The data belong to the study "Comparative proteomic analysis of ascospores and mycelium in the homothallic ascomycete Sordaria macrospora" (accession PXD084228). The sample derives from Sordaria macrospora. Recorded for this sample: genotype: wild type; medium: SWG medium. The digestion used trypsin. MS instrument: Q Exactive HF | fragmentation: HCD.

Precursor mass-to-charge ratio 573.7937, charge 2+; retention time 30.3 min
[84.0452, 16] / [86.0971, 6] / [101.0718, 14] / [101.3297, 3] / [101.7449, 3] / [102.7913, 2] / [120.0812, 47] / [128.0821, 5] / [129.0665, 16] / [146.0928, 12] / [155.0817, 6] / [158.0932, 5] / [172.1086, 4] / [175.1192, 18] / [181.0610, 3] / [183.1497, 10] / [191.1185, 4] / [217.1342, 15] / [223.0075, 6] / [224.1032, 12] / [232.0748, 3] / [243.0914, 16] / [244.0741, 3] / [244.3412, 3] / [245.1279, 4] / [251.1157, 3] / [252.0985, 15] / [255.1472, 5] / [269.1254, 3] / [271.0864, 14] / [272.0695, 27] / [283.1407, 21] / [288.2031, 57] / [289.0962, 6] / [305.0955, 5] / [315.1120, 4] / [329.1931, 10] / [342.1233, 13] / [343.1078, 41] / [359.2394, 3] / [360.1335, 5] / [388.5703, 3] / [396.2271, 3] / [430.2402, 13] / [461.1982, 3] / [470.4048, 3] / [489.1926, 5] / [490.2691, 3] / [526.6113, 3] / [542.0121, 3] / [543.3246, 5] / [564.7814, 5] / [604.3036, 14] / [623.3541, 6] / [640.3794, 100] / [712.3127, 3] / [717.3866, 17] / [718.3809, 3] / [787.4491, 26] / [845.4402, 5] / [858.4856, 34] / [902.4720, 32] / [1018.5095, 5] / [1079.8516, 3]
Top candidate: QC[Carbamidomethyl]AFPLTGPR (99%)
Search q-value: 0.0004; Source protein: Succinyl-CoA:3-ketoacid-coenzyme A transferase (SMACR_05910, A0A8S8ZW97); Protein's organism: Sordaria macrospora; Observed mass: 1145.573 Da
Fragment ions: 175.1192: y1, 329.1931: y3, 430.2402: y4, 543.3246: y5, 640.3794: y6, 787.4491: y7, 858.4856: y8, 1018.5095: y9, 289.0962: b2, 360.1335: b3, 158.0932: y1-NH3, 255.1472: y2-NH3, 623.3541: y6-NH3, 271.0864: b2-H2O, 272.0695: b2-NH3, 342.1233: b3-H2O, 343.1078: b3-NH3, 489.1926: b4-H2O, 101.0718: a1, 564.7814: prec-H2O(2+), 155.0817: internal GP, 217.1342: internal FP-CO, 232.0748: internal C[Carbamidomethyl]A, 245.1279: internal FP, 84.0452: Q-NH3 immonium, 86.0971: L/I immonium, 120.0812: F immonium